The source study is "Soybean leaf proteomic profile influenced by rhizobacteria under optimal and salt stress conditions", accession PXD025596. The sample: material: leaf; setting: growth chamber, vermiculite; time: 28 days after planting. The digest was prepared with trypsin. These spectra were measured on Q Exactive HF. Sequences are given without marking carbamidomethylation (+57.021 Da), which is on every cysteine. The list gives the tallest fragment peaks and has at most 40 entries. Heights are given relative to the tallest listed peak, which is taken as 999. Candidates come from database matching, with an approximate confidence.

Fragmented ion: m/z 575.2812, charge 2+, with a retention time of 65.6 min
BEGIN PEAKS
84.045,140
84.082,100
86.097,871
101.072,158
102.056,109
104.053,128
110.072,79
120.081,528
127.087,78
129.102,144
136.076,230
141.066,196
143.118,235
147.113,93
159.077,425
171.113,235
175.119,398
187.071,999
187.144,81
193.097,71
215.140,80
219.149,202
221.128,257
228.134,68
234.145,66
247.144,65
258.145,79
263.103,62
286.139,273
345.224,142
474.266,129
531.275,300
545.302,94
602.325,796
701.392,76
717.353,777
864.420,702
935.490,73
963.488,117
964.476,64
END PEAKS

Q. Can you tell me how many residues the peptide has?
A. 11 residues long.

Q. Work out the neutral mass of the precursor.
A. Applying (m/z − 1.00728) × 2 yields 1148.548 Da.

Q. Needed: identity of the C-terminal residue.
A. Residue: arginine (R).

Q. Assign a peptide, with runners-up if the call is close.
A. GEVFDGAEAVR
Est. probability: 99%

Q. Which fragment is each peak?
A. 84.045 (imm(E-H2O)), 102.056 (imm(E)), 120.081 (imm(F)), 143.118 (int(AV-CO)), 159.077 (a2), 171.113 (int(AV)), 175.119 (y1), 187.071 (b2), 219.149 (int(VF-CO)), 247.144 (int(VF)), 258.145 (a3), 263.103 (int(FD)), 286.139 (b3), 345.224 (y3), 474.266 (y4), 545.302 (y5), 602.325 (y6), 717.353 (y7), 864.420 (y8), 963.488 (y9)

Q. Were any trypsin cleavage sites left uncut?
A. None present.

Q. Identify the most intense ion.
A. m/z 187.071 is labelled b2, which refers to the first 2 residues (GE), charge 1+.

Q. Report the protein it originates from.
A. Delta(24)-sterol reductase (LOC100791799, I1LIV5), residues 472 to 482; it is shared, with other genes numbering 1.

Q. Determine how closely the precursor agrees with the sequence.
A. We calculate m/z 575.2804, so the error is +1.4 ppm.